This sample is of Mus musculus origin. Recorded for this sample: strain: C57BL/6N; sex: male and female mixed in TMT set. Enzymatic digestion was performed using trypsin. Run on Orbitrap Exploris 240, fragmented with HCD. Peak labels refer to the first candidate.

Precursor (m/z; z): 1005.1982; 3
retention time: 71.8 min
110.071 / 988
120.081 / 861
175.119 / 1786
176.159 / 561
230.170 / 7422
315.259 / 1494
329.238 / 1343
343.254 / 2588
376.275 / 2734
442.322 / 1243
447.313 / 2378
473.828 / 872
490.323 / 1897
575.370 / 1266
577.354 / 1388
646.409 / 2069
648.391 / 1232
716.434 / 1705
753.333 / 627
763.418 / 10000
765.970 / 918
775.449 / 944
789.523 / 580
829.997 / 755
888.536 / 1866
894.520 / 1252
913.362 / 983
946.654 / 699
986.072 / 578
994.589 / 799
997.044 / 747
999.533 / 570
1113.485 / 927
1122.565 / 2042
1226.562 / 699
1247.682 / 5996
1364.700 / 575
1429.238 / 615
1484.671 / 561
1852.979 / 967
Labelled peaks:
imm. F: 120.081
y1: 175.119
tag ion: 230.170
b1: 329.238
b2: 442.322
b4²⁺: 473.828
b9²⁺: 716.434
y7: 753.333
b10²⁺: 765.970
b11²⁺: 829.997
b12²⁺: 894.520
y8: 913.362
b4: 946.654
b14-NH3²⁺: 986.072
p-NH3³⁺: 999.533
y10: 1113.485
y11: 1226.562
Assignment: [+229.1629]-VLFK[+229.1629]PGTTEVQELSLC[+57.0215]FGGMADR
Assignment confidence: secure, 99%
PTMs: a TMT 6/10/11-plex tag on the N-terminus, a TMT 6/10/11-plex tag on K4 and carbamidomethylation on C16; Formula: C128[13C]8H219N31[15N]2O39S2; Calculated monoisotopic mass: 3012.5818 Da; Error: -3.0 ppm; Explained intensity: 34%; Cleavages seen: 11 of 22; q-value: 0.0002; Species: Mus musculus; Observed mass: 3012.573 Da; Order not shown by the fragments: F3-K4, P5-E9, S14-L15, F17-D22